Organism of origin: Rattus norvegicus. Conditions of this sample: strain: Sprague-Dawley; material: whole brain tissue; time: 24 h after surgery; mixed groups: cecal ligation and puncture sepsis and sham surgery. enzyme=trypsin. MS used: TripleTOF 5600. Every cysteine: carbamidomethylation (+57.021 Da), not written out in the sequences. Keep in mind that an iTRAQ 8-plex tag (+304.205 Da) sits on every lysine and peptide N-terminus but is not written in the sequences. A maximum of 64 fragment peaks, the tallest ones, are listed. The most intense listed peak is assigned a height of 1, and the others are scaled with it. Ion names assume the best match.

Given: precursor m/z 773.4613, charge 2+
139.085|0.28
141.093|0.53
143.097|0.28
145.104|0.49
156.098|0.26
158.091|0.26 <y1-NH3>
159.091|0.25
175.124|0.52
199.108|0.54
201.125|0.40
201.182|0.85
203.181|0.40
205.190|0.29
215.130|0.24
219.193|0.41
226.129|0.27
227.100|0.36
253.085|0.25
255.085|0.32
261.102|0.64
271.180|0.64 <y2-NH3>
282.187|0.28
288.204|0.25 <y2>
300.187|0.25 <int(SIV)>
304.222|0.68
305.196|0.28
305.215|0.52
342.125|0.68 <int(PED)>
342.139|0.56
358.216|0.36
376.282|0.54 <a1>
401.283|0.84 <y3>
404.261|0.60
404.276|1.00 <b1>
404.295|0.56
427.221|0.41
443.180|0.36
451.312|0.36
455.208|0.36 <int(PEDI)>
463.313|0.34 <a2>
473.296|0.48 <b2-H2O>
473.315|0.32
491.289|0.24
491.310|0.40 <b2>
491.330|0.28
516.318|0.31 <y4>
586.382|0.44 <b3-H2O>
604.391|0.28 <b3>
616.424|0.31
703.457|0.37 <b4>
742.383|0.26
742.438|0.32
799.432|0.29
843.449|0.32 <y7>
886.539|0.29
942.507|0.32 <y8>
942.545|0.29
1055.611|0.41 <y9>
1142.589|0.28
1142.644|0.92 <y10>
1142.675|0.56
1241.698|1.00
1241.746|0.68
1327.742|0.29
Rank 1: VSIVTPEDILR [99%]
Modifications: only the fixed ones; Calculated monoisotopic mass: 1544.9081 Da; Error: -0.0 ppm; Bonds covered: 7 of 10; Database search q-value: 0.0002; From protein: Ubiquitin carboxyl-terminal hydrolase (Usp14, Q5U2N2); Residues: 454-464; Protein's organism: Rattus norvegicus